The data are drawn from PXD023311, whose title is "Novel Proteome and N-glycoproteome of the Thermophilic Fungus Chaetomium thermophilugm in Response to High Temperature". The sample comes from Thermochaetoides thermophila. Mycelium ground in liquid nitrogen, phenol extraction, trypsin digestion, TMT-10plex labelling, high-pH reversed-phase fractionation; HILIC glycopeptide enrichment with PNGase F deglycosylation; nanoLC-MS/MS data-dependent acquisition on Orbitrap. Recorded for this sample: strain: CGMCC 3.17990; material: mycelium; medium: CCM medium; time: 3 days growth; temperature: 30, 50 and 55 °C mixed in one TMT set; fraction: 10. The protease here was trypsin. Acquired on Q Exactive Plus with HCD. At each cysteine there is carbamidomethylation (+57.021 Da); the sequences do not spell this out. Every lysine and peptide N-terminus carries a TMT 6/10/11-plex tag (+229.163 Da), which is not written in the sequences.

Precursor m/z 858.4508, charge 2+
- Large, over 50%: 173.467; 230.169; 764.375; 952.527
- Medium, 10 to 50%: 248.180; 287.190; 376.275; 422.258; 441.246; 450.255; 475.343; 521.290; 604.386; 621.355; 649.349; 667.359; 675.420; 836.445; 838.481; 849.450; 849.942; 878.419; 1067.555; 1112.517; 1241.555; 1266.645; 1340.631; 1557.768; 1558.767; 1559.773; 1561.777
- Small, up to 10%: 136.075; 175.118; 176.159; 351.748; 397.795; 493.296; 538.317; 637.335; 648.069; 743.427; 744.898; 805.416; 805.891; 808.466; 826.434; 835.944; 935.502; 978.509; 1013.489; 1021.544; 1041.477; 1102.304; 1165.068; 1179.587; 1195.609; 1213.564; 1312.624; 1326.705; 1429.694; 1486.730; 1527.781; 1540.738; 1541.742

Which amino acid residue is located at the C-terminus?
Lysine [K].

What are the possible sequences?
GYAQN[Deamidated]NYAEVK (99%)

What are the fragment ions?
imm Y = 136.075 | tag ion = 230.169 | b1 = 287.190 | y1 = 376.275 | a2 = 422.258 | b2 = 450.255 | y2 = 475.343 | a3 = 493.296 | b3 = 521.290 | y3 = 604.386 | a4 = 621.355 | b4 = 649.349 | y4 = 675.420 | b5 = 764.375 | y5 = 838.481 | prec-18^2+ = 849.450 | prec-17^2+ = 849.942 | b6 = 878.419 | y6-17 = 935.502 | y6 = 952.527 | a7 = 1013.489 | b7 = 1041.477 | y7 = 1067.555 | b8 = 1112.517 | y8 = 1195.609 | a9 = 1213.564 | b9 = 1241.555 | y9 = 1266.645 | a10 = 1312.624 | b10 = 1340.631 | y10 = 1429.694

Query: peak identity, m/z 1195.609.
At m/z 1195.609: y8, corresponding to the last 8 residues (QNNYAEVK), charge 1+.